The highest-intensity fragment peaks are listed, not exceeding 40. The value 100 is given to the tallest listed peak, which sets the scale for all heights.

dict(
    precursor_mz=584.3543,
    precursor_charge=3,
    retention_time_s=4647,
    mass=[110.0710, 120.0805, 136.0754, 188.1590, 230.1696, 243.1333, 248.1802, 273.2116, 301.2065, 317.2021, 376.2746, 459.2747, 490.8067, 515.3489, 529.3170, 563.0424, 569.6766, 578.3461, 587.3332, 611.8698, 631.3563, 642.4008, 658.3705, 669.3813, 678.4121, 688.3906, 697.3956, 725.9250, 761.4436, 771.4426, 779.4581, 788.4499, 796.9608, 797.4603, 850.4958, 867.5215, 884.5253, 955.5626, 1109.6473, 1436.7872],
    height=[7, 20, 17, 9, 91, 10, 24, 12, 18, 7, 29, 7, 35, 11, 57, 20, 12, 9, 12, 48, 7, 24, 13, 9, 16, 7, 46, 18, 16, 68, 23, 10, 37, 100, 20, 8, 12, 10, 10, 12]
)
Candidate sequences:
1) [TMT6plex]-ALDIEIATYRK[TMT6plex] [99%]
Theoretical neutral mass: 1750.0395 Da; Precursor error: +0.9 ppm; Share of listed intensity explained: 61%; Termini: one end was not made by the enzyme
Fragment assignments: imm(Y) 136.0754; tag ion 230.1696; int IE 243.1333; a1 273.2116; b1 301.2065; y1 376.2746; y6++ 490.8067; y2-NH3 515.3489; b3 529.3170; p-H2O+++ 578.3461; y8++ 611.8698; b4 642.4008; y9++ 669.3813; y3-NH3 678.4121; b10++ 688.3906; y10++ 725.9250; b5 771.4426; y4-NH3 779.4581; y5-NH3 850.4958; y5 867.5215; b6 884.5253; b7 955.5626; y7 1109.6473

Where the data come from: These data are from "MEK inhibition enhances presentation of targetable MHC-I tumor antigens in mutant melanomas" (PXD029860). Derived from Homo sapiens. Sample details: strain: SK-MEL-28; material: melanoma cells. The protease used was trypsin. For these measurements the instrument was Orbitrap Exploris 480 and fragmentation was done by HCD.